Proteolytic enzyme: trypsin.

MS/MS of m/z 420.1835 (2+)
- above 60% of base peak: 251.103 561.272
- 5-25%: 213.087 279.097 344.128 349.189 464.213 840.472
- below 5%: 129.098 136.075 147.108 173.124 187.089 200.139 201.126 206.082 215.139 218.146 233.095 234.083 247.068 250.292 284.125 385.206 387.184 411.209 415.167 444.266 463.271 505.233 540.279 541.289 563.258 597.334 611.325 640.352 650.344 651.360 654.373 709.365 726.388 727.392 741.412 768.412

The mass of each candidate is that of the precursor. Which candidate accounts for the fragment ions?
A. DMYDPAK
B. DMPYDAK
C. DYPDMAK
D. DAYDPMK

The answer is C, DYPDMAK. Matches (b and y ions) = 1 for A, 2 for B, 5 for C and 0 for D.

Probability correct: 90%
Ions assigned:
| m/z | ion |
|---|---|
| 136.075 | imm(Y) |
| 200.139 | y2-H2O |
| 201.126 | y2-NH3 |
| 213.087 | internal PD |
| 218.146 | y2 |
| 251.103 | a2 |
| 279.097 | b2 |
| 344.128 | internal PDM |
| 349.189 | y3 |
| 464.213 | y4 |
| 561.272 | y5 |